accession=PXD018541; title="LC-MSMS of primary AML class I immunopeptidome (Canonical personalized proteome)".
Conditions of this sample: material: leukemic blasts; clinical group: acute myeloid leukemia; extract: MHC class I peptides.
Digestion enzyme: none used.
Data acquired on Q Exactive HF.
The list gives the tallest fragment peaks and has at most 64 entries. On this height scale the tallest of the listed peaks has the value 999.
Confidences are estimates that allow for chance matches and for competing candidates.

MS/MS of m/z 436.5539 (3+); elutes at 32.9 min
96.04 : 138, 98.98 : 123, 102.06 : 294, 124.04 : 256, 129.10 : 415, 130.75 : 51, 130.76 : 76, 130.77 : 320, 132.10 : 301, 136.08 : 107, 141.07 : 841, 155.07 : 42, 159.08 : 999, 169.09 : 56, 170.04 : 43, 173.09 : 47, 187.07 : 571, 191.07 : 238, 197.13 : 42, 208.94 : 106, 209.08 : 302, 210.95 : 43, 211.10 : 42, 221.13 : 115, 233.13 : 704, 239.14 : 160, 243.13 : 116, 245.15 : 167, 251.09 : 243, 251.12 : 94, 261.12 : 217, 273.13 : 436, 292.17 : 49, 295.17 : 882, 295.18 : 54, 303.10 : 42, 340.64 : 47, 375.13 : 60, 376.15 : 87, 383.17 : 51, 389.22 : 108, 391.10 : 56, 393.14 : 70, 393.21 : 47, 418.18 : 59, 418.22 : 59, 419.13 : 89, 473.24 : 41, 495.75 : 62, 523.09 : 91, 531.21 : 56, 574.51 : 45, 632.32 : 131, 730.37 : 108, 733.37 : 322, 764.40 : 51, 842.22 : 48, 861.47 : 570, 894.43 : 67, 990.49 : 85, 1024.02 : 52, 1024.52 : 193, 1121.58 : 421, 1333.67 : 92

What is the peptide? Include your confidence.
GEPYKTAKGDEL, probability 0.98

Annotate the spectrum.
a2 (159.08); b2 (187.07); y8 (861.47); y10 (1121.58); y7 (733.37); y1 (132.10); imm. E (102.06); y9 (1024.52); y6 (632.32); y2-H2O (243.13); int(PYK) (389.22); imm. Y (136.08); int(YKT) (393.21)

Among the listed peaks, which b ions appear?
b2.

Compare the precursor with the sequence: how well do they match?
The calculated m/z equals 436.5541; accordingly, the error equals -0.5 ppm.

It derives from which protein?
AF4/FMR2 family member 1 (AFF1, P51825), residues 42 to 53.

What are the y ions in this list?
y1, y6, y7, y8, y9 and y10.